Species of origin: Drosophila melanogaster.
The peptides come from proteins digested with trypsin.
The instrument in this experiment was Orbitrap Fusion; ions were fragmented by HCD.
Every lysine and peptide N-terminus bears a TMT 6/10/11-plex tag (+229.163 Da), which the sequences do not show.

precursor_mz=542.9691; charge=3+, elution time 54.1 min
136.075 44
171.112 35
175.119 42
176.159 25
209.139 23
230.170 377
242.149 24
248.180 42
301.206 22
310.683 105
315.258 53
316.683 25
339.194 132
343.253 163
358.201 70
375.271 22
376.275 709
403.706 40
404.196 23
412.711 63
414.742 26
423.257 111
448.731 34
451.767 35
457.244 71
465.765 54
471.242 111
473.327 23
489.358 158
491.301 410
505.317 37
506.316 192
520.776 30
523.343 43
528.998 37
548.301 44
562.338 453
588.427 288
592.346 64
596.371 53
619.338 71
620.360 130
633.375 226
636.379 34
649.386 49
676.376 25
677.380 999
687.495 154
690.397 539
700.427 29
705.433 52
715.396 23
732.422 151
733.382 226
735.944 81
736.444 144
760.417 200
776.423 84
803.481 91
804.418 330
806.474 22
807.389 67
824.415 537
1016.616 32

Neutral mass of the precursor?
Take the m/z, subtract 1.00728, multiply what remains by 3, and you get 1625.885 Da.

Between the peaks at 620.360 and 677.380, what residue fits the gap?
Spacing 57.020 -> glycine (G), residue mass 57.021.

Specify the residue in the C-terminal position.
K, lysine.

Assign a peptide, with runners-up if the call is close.
LYNGM[Oxidation]IGAADK [99%]

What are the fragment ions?
677.38  b4
376.28  y1
690.40  y5
824.42  b5
562.34  y3
491.30  y2
230.17  cleaved tag
633.38  y4
760.42  b5-CH4SO
506.32  b2
343.25  b1
620.36  b3
803.48  y6
807.39  b5-NH3
315.26  a1
649.39  a4
136.08  immonium Y
171.11  IG internal
242.15  IGA internal
Further peaks fit a co-eluting peptide: LNRPLTLSEK, charge 3, m/z 543.67; its peaks: y2 505.32, y3 592.35, y4 705.43, y5 806.47, y7 1016.62